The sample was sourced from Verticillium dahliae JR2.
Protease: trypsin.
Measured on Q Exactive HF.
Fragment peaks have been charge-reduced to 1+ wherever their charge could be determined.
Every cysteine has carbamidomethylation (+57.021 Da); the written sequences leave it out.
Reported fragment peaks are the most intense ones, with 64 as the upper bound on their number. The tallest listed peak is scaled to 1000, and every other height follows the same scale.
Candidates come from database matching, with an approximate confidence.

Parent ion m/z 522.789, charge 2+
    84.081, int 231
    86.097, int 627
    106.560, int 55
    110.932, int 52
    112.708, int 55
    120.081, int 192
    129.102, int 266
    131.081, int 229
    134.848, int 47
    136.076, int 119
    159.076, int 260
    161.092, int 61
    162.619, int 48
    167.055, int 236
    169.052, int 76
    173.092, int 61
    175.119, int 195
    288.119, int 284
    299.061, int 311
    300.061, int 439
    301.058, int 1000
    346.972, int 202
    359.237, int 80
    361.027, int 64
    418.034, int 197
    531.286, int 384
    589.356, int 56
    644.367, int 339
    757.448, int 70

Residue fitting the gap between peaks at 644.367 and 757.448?
Observed difference: 113.081. Matching residue: leucine or isoleucine (L/I). Residue mass: 113.084.

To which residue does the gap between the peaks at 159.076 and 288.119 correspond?
gap=129.043; residue=glutamate (E); residue mass=129.043

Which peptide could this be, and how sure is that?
{"SAELIGDAIR": 0.99}

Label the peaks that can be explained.
86.097,immonium L/I
531.286,y5
644.367,y6
288.119,b3
159.076,b2
131.081,a2
175.119,y1
359.237,y3
757.448,y7